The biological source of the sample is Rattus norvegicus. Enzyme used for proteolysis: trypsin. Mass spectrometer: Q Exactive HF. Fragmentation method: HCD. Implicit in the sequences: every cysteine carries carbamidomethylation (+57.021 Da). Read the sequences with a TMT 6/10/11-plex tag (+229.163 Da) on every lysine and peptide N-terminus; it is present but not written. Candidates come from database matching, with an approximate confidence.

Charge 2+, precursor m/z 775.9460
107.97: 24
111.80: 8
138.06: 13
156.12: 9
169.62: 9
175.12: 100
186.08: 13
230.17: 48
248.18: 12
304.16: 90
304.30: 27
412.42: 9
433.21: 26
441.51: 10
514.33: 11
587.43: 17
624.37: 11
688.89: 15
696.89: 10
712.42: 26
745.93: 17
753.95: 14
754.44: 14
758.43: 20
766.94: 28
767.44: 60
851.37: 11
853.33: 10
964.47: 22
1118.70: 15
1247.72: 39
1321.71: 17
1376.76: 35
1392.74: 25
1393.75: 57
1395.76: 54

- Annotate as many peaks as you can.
  175.12 → y1
304.16 → y2
767.44 → prec-NH3++
230.17 → intact tag
1247.72 → b7
1376.76 → b8
766.94 → prec-H2O++
433.21 → y3
964.47 → y8
587.43 → b1
688.89 → b8++
1118.70 → b6
624.37 → b7++
851.37 → y7

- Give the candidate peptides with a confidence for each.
  KLTTSEEER
Assignment confidence: 0.95

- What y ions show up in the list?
  y1, y2, y3, y7 and y8.

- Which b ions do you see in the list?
  b1, b6, b7 and b8.

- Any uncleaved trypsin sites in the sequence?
  1 altogether: after K1.